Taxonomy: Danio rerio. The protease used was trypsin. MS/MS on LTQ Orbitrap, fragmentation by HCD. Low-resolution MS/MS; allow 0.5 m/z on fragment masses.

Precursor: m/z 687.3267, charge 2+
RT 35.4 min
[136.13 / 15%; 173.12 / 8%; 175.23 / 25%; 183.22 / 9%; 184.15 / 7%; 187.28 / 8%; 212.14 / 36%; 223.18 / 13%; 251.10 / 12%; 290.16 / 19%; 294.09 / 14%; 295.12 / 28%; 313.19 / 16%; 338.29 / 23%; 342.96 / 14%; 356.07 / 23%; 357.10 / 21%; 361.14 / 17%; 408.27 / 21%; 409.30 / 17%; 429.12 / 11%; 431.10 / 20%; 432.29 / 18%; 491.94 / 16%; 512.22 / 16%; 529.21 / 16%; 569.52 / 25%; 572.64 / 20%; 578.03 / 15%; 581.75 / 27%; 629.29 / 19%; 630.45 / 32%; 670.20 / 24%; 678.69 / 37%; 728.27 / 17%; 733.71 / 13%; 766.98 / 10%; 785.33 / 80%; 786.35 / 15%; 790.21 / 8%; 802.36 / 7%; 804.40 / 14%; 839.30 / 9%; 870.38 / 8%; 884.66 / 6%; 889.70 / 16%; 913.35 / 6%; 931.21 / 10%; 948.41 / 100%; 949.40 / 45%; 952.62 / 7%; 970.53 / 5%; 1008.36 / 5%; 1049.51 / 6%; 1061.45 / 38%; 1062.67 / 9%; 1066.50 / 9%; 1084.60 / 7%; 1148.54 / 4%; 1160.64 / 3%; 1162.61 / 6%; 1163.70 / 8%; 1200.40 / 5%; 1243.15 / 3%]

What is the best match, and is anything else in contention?
NPTLYGVSHDDR (99%)

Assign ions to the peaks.
136.13 = Y immonium, 175.23 = y1, 212.14 = b2, 290.16 = y2, 295.12 = b3-H2O, 313.19 = b3, 408.27 = b4-H2O, 581.75 = y10^2, 629.29 = y5, 630.45 = y11^2, 678.69 = precursor-H2O^2, 728.27 = y6, 785.33 = y7, 786.35 = y7 M+1, 804.40 = a8, 948.41 = y8, 949.40 = y8 M+1, 1061.45 = y9, 1066.50 = b10-H2O, 1084.60 = b10, 1162.61 = y10